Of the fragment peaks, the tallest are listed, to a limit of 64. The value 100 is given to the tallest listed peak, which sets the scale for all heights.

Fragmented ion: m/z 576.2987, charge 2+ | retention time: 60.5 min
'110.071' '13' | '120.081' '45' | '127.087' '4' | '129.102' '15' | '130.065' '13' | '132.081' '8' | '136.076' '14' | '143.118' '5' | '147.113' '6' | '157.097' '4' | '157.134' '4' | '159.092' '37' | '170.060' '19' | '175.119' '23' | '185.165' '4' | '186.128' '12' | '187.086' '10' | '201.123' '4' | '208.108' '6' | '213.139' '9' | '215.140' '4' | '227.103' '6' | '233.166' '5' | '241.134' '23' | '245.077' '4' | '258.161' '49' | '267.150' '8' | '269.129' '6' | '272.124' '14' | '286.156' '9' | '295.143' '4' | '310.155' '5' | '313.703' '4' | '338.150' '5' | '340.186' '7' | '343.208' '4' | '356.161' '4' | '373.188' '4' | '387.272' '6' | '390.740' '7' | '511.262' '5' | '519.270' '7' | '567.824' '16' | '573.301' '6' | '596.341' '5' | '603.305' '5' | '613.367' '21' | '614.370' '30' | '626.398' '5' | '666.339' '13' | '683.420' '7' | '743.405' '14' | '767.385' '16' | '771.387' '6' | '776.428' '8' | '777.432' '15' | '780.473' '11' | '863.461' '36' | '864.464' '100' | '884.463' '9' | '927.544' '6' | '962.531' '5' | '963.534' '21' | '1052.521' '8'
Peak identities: {"imm(F)": 120.081, "y(1)": 175.119, "y(6)": 767.385, "a(2)": 129.102, "b(3)": 272.124, "y(5)": 666.339, "y(9)": 1052.521, "y(4)": 519.270, "b(2)": 157.097}
Best match: VGDLTFAIC[Carbamidomethyl]R 99%
Molecular formula: C50H82N14O15S
Calculated monoisotopic mass: 1150.5805 Da
Share of listed intensity explained: 18%
Precursor neutral mass: 1150.583 Da
Stretches of unproven order: A7-C9
Another precursor seems to contribute: QPFPGPGLAIR, charge 2, m/z 576.83; its peaks: b(3) 373.188, y(6) 626.398, y(7) 683.420, y(8) 780.473, y(9) 927.544

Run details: Proteolysis: trypsin. Precursors were fragmented using HCD; instrument: Orbitrap Exploris 480.